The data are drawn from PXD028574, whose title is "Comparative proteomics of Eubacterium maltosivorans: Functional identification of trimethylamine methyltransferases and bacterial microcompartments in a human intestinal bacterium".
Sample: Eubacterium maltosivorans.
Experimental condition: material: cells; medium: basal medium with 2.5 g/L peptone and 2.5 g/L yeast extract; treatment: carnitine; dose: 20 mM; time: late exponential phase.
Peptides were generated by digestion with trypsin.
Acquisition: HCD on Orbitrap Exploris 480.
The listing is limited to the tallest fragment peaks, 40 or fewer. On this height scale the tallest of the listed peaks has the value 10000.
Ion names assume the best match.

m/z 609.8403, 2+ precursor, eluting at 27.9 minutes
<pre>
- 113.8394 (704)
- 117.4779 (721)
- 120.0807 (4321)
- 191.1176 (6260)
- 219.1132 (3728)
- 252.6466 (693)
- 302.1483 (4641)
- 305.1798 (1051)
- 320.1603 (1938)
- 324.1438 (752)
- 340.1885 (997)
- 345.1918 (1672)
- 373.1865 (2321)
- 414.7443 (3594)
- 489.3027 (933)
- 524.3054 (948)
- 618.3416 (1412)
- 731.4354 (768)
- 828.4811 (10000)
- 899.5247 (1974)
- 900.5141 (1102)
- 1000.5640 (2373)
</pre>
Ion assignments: y3 +TGK 305.1798 | y5 +LA 489.3027 | y6 +E 618.3416 | y7 +I 731.4354 | y8 +P 828.4811 | y8 2+ 414.7443 | y9 +A 899.5247 | y10 +T 1000.5640 | b2 +AF 219.1132 | b3 +T 320.1603 | b3-H2O 302.1483 | b4-H2O 373.1865 | a2 191.1176 | PIE internal 340.1885 | PIELA internal 524.3054 | immonium F 120.0807
Assignment: AFTAPIELATGK 0.99
Molecular formula: C56H91N13O17
Calculated mass: 1217.6656 Da
Precursor mass error: +0.4 ppm
Cleavages seen: 7 of 11
Protein: HAD family hydrolase (CPZ25_013340, A0A4P9C9L2)
Precursor neutral mass: 1217.666 Da
Order taken from the database: A1-F2, L8-A9, T10-K12